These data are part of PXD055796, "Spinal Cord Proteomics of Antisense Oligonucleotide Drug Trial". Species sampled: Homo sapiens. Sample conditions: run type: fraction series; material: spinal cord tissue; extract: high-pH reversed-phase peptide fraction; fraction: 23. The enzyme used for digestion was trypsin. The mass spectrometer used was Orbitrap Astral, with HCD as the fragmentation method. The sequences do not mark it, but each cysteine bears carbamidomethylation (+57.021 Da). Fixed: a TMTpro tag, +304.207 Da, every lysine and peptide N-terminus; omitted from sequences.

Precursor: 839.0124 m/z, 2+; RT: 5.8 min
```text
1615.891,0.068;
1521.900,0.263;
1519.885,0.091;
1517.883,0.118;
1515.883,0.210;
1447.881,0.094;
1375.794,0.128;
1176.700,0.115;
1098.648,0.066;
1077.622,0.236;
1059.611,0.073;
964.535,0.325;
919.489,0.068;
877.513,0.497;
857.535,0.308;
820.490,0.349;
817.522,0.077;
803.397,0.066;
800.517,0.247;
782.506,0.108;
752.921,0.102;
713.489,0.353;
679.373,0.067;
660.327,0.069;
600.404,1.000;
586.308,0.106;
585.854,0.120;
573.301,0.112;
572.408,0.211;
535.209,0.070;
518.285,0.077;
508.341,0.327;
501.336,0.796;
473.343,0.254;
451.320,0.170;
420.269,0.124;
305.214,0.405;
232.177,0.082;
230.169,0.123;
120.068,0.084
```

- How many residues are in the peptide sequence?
  Residues: 12.

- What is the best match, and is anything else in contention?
  * PVVLSGPSGAGK: 99%

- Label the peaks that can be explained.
  y1 (451.320) | y2 (508.341) | y6 (820.490) | y7 (877.513) | y8 (964.535) | y9 (1077.622) | y10 (1176.700) | b2 (501.336) | b3 (600.404) | b4 (713.489) | b5 (800.517) | b6 (857.535) | b9 (1098.648) | y9-H2O (1059.611) | b5-H2O (782.506) | a2 (473.343) | a3 (572.408) | intact tag (305.214)

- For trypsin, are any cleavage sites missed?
  The peptide contains none.

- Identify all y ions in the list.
  y1, y2, y6, y7, y8, y9 and y10.

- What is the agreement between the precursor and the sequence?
  theoretical_mz=839.0132; error=-0.9 ppm.

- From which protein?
  Guanylate kinase (GUK1, Q16774), residues 6 to 17.